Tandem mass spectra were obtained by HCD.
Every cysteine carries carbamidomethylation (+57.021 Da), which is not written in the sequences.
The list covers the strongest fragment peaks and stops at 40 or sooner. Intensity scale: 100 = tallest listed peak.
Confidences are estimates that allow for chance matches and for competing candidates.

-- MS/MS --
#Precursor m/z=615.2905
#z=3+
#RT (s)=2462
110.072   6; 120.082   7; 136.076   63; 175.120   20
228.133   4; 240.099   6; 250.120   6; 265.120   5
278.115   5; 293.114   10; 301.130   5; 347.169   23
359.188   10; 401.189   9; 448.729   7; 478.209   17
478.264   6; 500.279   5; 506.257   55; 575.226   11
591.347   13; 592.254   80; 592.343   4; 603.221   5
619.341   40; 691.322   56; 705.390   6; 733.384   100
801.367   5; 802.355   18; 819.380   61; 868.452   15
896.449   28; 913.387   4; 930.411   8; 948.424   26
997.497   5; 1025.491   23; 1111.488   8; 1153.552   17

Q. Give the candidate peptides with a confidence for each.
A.
#1 RAMFINYEQVNMGDR (prob. 99%)

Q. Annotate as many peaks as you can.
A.
ion	m/z
y1	175.12
y3	347.17
y4	478.21
y5	592.25
y6	691.32
y7	819.38
y8	948.42
y9	1111.49
b3	359.19
b4	506.26
b5	619.34
b6	733.38
b7	896.45
b7++	448.73
b8	1025.49
b9	1153.55
y5-NH3	575.23
y7-H2O	801.37
y7-NH3	802.36
y7-H2O++	401.19
y8-H2O	930.41
a4	478.26
a5	591.35
a6	705.39
a7	868.45
a8	997.50
NY-CO internal	250.12
YE-CO internal	265.12
NY internal	278.12
YE internal	293.11
imm F	120.08
imm Y	136.08